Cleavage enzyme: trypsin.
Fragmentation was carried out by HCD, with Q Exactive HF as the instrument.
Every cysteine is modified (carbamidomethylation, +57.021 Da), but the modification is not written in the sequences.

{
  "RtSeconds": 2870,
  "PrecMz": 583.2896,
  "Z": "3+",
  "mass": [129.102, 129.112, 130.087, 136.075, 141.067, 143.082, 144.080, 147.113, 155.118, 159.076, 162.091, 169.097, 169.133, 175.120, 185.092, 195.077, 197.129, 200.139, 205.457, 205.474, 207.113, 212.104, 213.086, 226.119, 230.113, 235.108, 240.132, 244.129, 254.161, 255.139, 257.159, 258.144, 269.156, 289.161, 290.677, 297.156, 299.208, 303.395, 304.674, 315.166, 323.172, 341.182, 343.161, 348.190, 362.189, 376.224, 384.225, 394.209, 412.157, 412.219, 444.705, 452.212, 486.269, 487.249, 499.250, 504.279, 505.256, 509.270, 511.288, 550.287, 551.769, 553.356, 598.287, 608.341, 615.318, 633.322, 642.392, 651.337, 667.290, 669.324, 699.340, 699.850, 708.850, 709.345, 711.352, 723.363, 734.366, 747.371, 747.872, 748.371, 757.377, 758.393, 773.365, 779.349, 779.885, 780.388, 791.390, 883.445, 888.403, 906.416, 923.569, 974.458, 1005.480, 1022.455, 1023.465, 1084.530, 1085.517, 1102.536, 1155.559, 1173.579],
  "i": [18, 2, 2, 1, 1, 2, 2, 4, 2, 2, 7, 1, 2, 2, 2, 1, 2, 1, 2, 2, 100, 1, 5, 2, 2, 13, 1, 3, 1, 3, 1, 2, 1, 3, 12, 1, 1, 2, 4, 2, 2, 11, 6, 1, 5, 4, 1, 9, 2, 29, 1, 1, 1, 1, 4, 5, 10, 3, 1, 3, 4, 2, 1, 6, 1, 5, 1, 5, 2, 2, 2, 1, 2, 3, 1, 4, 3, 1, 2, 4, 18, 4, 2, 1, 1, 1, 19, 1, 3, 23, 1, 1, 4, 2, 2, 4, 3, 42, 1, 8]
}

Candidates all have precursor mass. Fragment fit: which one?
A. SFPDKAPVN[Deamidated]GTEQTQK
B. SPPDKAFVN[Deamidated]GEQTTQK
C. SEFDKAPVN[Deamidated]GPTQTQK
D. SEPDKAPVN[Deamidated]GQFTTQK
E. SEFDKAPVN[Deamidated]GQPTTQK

A
Ion types: b and y; matched: 15 for A, 7 for B, 4 for C, 2 for D and 3 for E.

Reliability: 99%
Peak labels: [(207.113, "a2"), (1102.536, "y10"), (412.219, "int PDKA"), (906.416, "y8"), (791.390, "y7"), (129.102, "y1-H2O"), (757.377, "y14++"), (235.108, "b2"), (341.182, "int PDK"), (505.256, "y14+++"), (1173.579, "y11"), (608.341, "int PDKAPV"), (633.322, "y5"), (213.086, "int PD"), (651.337, "y12++"), (504.279, "y4"), (376.224, "y3"), (1084.530, "y10-H2O"), (1005.480, "y9"), (551.769, "y10++"), (748.371, "y14-H2O++"), (147.113, "y1"), (244.129, "y4-NH3++"), (1085.517, "y10-NH3"), (734.366, "y6"), (888.403, "y8-H2O"), (709.345, "y13++ isotope"), (509.270, "int PDKAP"), (315.166, "int DKA"), (708.850, "y13++"), (169.133, "int PV-CO"), (130.087, "y1-NH3"), (258.144, "y2-NH3"), (230.113, "int QT"), (159.076, "int GT"), (197.129, "int PV"), (185.092, "int PD-CO"), (699.850, "y13-H2O++"), (487.249, "y4-NH3"), (212.104, "int QT-H2O"), (444.705, "y8-H2O++"), (486.269, "y4-H2O"), (1155.559, "y11-H2O"), (169.097, "int AP"), (200.139, "int KA"), (141.067, "int GT-H2O"), (257.159, "y2-H2O")]